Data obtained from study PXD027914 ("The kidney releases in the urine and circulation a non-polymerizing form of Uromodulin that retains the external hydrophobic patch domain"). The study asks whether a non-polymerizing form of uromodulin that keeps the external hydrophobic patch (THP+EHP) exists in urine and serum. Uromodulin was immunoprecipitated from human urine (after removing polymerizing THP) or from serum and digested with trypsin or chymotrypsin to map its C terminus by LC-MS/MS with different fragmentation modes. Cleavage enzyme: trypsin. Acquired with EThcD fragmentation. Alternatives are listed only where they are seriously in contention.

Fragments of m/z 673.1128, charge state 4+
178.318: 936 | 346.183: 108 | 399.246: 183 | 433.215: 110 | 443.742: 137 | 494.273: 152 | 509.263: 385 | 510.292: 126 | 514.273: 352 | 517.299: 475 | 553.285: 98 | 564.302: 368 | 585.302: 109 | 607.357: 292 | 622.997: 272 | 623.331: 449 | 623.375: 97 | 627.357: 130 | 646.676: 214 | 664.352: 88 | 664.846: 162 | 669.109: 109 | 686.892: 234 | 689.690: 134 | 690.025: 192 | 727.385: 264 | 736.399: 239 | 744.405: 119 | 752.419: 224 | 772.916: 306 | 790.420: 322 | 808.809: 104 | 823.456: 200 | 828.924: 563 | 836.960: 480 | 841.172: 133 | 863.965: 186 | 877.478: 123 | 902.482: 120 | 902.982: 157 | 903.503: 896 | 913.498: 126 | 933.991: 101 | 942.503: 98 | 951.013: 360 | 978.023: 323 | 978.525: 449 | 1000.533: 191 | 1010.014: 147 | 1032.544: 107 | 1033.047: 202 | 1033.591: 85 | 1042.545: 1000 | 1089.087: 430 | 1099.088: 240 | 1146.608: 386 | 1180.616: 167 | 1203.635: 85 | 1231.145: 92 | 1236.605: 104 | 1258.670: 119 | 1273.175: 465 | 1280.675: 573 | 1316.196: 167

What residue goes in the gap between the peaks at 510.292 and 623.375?
The spacing comes out at 113.083. That corresponds to leucine or isoleucine (L/I), residue mass 113.084.

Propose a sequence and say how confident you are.
1. QRPDLYLMPLKDGEPLAELYTVK: very high, 99%

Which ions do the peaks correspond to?
| m/z | ion |
|---|---|
| 399.246 | c3 |
| 443.742 | b7²⁺ |
| 494.273 | z4 |
| 509.263 | b8²⁺ |
| 510.292 | y4 |
| 514.273 | c4 |
| 517.299 | y9²⁺ |
| 585.302 | b15³⁺ |
| 607.357 | z5 |
| 622.997 | b16³⁺ |
| 623.331 | b16³⁺ M+1 |
| 623.375 | y5 |
| 627.357 | c5 |
| 646.676 | b17³⁺ |
| 686.892 | c11²⁺ |
| 689.690 | b18³⁺ |
| 690.025 | b18³⁺ M+1 |
| 727.385 | b19³⁺ |
| 736.399 | z6 |
| 744.405 | c12²⁺ |
| 752.419 | y6 |
| 772.916 | c13²⁺ |
| 790.420 | c6 |
| 823.456 | y7 |
| 828.924 | b14²⁺ |
| 836.960 | y15²⁺ |
| 902.482 | y16²⁺ |
| 902.982 | y16²⁺ M+1 |
| 903.503 | c7 |
| 933.991 | b16²⁺ |
| 942.503 | c16²⁺ |
| 951.013 | z17²⁺ |
| 978.023 | c17²⁺ |
| 978.525 | c17²⁺ M+1 |
| 1032.544 | z18²⁺ |
| 1033.047 | z18²⁺ M+1 |
| 1033.591 | y9 |
| 1042.545 | c18²⁺ |
| 1089.087 | z19²⁺ |
| 1099.088 | c19²⁺ |
| 1146.608 | z10 |
| 1180.616 | c20²⁺ |
| 1203.635 | z11 |
| 1231.145 | c21²⁺ |
| 1273.175 | z22²⁺ |
| 1280.675 | c22²⁺ |

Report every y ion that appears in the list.
y4, y5, y6, y7, y9, y15 and y16.